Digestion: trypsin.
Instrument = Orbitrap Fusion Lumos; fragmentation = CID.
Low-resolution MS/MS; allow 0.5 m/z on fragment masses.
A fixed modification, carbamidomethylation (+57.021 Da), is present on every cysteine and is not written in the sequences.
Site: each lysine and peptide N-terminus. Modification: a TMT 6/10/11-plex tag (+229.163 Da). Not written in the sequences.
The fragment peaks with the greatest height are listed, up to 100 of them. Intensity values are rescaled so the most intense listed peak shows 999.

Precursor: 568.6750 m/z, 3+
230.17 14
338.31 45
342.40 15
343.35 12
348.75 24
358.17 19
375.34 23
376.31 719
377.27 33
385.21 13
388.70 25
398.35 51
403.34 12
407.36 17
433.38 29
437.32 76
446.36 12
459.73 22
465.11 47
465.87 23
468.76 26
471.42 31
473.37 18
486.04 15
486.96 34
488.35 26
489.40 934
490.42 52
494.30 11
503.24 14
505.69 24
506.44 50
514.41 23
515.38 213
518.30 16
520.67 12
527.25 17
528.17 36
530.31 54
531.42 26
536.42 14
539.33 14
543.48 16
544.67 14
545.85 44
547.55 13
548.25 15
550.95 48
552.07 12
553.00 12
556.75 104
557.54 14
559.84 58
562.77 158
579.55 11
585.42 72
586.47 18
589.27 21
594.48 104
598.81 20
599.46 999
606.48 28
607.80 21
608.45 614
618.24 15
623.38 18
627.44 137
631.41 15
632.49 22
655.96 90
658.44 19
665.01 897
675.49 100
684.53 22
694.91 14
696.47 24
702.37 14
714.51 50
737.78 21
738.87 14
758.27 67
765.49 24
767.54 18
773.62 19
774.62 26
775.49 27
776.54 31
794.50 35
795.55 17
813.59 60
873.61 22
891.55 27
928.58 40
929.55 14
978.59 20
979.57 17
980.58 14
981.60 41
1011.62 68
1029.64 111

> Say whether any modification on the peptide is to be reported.
No, there is none to report.

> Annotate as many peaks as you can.
* 599.46 = b9-H2O++ or a4
* 489.40 = y2
* 665.01 = b10++
* 376.31 = y1
* 608.45 = b9++
* 515.38 = b8++
* 562.77 = precursor-H2O+++
* 627.44 = b4
* 1029.64 = b8
* 675.49 = y3
* 655.96 = b10-H2O++
* 1011.62 = b8-H2O
* 813.59 = b6
* 490.42 = y2 13C
* 714.51 = b5
* 928.58 = b7
* 377.27 = y1 13C
* 776.54 = y4
* 891.55 = y5
* 696.47 = b5-H2O
* 929.55 = b7 13C

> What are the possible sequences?
QIGVSVDTWLK (confidence 99%)

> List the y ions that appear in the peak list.
y1, y2, y3, y4 and y5.

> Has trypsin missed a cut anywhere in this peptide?
None were missed.

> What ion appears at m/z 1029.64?
Ion: b8. m/z: 1029.64. Corresponds to the first 8 residues (QIGVSVDT), charge 1+.

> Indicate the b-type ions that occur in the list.
b4, b5, b6, b7, b8, b9 and b10.